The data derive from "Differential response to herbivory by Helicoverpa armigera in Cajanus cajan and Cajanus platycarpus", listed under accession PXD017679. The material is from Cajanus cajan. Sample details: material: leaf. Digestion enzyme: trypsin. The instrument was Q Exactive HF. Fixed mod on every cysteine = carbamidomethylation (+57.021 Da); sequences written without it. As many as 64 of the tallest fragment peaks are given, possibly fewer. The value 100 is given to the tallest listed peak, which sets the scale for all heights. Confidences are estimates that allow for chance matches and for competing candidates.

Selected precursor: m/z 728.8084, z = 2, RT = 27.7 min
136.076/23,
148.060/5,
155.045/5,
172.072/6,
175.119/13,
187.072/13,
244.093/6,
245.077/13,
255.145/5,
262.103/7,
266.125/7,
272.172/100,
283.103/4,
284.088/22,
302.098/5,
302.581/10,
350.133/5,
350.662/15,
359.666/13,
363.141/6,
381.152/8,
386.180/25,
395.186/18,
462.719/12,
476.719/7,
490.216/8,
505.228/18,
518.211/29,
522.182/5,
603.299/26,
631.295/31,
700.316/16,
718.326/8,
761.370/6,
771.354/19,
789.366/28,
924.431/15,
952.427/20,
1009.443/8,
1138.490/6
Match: HQDHISAYGEGNE (99%)
Elemental formula: C60H85N19O24
Error: +0.5 ppm
Bonds covered: 11 of 12
Species: Cajanus cajan
Stretches of unproven order: H1-Q2
Fragment assignments: 136.076 Imm-Y; 148.060 y1+; 172.072 int. GN; 187.072 int. GE; 244.093 y2-H2O+; 245.077 y2-NH3+; 262.103 y2+; 266.125 b2+; 302.098 y3-NH3+; 350.133 int. YGE; 350.662 b6-H2O++; 359.666 b6++; 363.141 b3-H2O+; 381.152 b3+; 386.180 b7-H2O++; 395.186 b7++; 476.719 b8++; 490.216 a4+; 505.228 b9++; 518.211 b4+; 603.299 a5+; 631.295 b5+; 700.316 b6-H2O+; 718.326 b6+; 761.370 a7+; 771.354 b7-H2O+; 789.366 b7+; 924.431 a8+; 952.427 b8+; 1009.443 b9+; 1138.490 b10+